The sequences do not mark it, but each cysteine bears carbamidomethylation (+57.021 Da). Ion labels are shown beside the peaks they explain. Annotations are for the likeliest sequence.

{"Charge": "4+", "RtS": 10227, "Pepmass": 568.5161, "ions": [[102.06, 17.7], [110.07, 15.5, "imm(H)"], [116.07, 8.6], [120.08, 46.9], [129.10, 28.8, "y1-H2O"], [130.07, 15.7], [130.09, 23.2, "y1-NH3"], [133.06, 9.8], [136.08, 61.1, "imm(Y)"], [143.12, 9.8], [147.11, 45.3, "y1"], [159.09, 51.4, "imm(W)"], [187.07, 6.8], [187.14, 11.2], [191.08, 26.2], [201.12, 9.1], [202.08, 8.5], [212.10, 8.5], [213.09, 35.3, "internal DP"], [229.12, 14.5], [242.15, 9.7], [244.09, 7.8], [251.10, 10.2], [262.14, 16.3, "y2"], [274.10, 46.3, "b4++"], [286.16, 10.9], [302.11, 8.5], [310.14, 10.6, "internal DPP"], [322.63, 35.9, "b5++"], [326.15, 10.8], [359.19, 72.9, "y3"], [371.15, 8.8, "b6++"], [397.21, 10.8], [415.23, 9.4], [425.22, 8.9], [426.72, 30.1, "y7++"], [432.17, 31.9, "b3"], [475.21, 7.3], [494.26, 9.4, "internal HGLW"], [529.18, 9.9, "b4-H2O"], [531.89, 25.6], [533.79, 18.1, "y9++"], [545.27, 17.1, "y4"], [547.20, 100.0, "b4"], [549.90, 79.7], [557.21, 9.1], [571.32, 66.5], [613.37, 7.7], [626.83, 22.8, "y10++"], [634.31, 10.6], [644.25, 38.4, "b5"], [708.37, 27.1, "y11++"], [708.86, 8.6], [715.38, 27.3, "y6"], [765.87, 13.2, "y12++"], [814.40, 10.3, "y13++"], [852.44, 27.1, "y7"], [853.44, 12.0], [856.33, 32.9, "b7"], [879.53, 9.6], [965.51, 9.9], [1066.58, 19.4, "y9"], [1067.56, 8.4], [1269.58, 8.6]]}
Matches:
  DCRDPPDYWTIHGLWPDK (99%)
Elemental formula: C103H143N27O30S
Monoisotopic mass: 2270.0215 Da
Explained intensity: 62%
Bond coverage: 13 of 17
Species: Homo sapiens
Measured neutral mass: 2270.035 Da

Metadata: The origin of the sample is Homo sapiens. Sample conditions: material: colorectal tissue, microdissected cells (FFPE); clinical group: adenoma. The fragmentation method was HCD.